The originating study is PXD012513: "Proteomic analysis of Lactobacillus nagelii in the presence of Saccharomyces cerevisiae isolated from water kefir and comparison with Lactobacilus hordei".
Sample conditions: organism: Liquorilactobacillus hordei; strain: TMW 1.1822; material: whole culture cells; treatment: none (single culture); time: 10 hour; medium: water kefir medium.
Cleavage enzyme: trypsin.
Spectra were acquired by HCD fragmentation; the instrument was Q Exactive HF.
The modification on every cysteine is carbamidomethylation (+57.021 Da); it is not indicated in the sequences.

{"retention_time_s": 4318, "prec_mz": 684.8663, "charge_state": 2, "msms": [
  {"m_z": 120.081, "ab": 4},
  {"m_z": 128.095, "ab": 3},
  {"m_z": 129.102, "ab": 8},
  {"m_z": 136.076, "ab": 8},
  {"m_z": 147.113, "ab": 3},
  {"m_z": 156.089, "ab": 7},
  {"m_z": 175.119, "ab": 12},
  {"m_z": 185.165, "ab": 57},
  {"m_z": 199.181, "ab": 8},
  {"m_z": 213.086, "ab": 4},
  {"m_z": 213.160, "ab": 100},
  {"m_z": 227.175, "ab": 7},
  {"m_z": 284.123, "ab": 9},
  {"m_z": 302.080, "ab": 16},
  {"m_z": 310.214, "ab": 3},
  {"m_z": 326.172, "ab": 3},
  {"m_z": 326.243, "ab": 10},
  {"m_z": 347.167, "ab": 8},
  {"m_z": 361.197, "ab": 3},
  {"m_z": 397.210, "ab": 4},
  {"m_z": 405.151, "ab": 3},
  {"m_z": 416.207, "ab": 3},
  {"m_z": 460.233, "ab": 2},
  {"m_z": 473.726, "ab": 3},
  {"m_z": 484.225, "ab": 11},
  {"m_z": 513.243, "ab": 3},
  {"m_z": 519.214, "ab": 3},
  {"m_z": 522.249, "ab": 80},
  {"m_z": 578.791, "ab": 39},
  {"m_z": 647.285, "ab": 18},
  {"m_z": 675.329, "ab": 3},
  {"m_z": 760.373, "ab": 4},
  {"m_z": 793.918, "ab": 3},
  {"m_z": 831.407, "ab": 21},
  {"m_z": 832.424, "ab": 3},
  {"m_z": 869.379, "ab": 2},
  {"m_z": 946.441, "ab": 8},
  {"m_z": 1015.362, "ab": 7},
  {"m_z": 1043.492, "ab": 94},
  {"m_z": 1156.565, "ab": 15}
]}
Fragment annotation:
136.076 → immonium Y
175.119 → y1
185.165 → a2
199.181 → internal IL-28
213.086 → internal PD
213.160 → b2
227.175 → internal IL
284.123 → internal PDA
326.172 → internal LPD
326.243 → b3
347.167 → y3
397.210 → internal LPDA
416.207 → y7^2
473.726 → y8^2
484.225 → y4
513.243 → y9-18^2
522.249 → y9^2
578.791 → y10^2
647.285 → y5
760.373 → y6
831.407 → y7
946.441 → y8
1043.492 → y9
1156.565 → y10
Possible peptides: {"VILPDALYHGDR": 0.99}
Modified residues: none | Formula: C62H97N17O18 | Calculated monoisotopic mass: 1367.7197 Da | Matched intensity: 88% | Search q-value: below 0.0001 | Source protein: S9 family serine peptidase (BSQ49_04755, A0A3Q8CLR4) | Position in protein: 57-68 | Taxon: Liquorilactobacillus hordei | Neutral mass: 1367.718 Da